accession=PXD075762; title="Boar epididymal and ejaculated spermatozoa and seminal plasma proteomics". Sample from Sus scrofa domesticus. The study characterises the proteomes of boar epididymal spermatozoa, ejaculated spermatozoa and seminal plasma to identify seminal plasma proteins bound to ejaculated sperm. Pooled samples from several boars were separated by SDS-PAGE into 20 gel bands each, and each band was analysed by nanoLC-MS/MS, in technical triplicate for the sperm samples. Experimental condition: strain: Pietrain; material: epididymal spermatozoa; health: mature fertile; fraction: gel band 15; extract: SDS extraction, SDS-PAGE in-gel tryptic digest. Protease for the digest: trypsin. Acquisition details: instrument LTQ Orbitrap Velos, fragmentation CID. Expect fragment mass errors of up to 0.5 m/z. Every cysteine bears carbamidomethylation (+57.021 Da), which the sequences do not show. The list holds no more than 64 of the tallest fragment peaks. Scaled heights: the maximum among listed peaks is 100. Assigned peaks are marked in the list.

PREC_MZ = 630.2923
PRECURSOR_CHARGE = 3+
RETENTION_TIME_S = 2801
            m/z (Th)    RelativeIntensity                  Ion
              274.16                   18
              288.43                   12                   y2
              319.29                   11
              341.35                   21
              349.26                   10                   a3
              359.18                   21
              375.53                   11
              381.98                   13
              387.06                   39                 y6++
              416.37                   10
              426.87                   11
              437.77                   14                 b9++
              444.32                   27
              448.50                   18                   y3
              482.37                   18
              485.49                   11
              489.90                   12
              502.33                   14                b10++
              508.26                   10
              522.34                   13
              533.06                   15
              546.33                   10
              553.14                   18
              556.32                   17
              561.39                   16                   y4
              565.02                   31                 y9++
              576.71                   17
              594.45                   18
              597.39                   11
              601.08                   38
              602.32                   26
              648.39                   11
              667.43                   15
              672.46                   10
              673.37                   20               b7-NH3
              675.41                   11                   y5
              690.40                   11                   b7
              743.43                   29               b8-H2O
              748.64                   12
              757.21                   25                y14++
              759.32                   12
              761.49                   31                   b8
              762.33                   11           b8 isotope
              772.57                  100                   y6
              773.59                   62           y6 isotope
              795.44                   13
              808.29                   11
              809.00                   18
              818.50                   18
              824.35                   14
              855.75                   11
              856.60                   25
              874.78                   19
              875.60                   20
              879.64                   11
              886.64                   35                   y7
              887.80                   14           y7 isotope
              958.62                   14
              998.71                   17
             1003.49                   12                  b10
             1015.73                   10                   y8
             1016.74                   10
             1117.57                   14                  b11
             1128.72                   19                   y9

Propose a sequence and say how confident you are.
ESCGGQAAIENPNLCLR (confidence 0.99)

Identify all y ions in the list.
y2, y3, y4, y5, y6, y7, y8, y9 and y14.

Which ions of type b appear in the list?
b7, b8, b9, b10 and b11.